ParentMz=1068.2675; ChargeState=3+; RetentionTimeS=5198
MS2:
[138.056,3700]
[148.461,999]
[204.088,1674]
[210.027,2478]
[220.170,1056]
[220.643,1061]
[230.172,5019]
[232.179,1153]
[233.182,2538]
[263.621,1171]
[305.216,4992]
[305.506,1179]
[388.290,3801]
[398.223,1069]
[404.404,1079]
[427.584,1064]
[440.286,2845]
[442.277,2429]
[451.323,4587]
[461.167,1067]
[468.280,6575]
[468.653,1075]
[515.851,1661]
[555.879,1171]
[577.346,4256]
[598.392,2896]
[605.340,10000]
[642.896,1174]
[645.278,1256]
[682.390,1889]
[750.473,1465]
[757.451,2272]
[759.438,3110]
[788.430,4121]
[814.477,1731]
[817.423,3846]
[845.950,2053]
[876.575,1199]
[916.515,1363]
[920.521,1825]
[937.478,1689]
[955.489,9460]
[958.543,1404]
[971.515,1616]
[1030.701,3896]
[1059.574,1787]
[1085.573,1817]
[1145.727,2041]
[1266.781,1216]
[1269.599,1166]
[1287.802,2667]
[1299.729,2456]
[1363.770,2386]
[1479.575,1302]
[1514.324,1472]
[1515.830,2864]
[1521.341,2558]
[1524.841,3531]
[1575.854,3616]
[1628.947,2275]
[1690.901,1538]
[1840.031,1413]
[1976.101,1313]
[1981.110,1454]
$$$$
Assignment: [+304.2071]-YHPDK[+304.2071]NPDNPEAADK[+304.2071]FK[+304.2071] (prob. 0.99)
Mods: a TMTpro tag on the N-terminus, a TMTpro tag on K5, a TMTpro tag on K15 and a TMTpro tag on K17; Elemental formula: C120[13C]28H228N28[15N]8O41; Precursor mass error: +7.5 ppm; Matched intensity: 50%; Cleavages seen: 11 of 16; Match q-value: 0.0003; Source protein: DnaJ homolog subfamily C member 5 (Dnajc5, P60904); Location: 42-58; Taxon: Mus musculus; Order taken from the database: P3-D4, K5-N6, P7-D8, P10-E11
Assigned peaks:
whole tag	305.216
a1	440.286
y1	451.323
b1	468.280
y3 2+	515.851
a2	577.346
y2	598.392
b2	605.340
b6 2+	682.390
y8 2+	757.451
int(PDK[+304.2071]N)	759.438
b8 2+	788.430
y9 2+	814.477
b4	817.423
int(PEAADK[+304.2071])	916.515
y11 2+	920.521
int(PDK[+304.2071]NPD)	971.515
y3	1030.701
y4	1145.727
y6	1287.802
y15 2+	1299.729
b6	1363.770
b8	1575.854
y11	1840.031

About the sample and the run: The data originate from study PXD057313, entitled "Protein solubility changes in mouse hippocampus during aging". The sample derives from Mus musculus. Recorded for this sample: run type: fraction series; material: hippocampus; fraction: 1. enzyme=trypsin. Fragmentation by HCD; spectra measured on Orbitrap Exploris 480.